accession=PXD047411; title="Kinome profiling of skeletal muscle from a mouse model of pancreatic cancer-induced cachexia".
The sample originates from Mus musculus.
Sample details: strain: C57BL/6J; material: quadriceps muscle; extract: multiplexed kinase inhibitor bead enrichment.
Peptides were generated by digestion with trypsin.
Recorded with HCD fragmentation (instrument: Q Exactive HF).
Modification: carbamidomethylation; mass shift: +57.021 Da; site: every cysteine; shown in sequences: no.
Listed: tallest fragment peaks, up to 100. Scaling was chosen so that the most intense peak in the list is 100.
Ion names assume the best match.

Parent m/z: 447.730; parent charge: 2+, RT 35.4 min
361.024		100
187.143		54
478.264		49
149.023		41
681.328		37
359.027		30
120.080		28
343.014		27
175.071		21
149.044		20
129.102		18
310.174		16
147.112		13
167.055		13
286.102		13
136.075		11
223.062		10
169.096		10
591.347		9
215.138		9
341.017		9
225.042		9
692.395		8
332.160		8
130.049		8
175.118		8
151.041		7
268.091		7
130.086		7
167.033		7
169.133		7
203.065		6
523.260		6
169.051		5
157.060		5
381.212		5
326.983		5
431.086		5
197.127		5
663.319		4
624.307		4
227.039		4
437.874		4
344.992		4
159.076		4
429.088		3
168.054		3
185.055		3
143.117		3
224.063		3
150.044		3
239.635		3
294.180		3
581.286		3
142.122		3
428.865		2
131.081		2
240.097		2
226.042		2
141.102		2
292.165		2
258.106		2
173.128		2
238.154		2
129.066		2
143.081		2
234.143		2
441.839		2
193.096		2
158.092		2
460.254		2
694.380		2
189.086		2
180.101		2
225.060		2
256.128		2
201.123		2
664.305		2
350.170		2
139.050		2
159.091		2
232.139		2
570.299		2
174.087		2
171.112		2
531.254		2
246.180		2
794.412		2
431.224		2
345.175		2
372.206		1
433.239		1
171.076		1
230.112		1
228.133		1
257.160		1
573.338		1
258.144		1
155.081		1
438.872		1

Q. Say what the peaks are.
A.
147.112,y1 +K
310.174,y2 +Y
381.212,y3 +A
478.264,y4 +P
239.635,y4^2
591.347,y5 +L
692.395,y6 +T
203.065,b2 +DS
129.102,y1-H2O
130.086,y1-NH3
292.165,y2-H2O
460.254,y4-H2O
185.055,b2-H2O
286.102,b3-H2O
175.071,a2
332.160,internal PAY
136.075,imm. Y

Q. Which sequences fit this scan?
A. DSTLPAYK, probability 0.99
Apparently also in the isolation window: TLGTGSFGR [z=2] - y1 175.118, b2 215.138, y2 232.139, y5 523.260, y6 624.307, y7 681.328, y8 794.412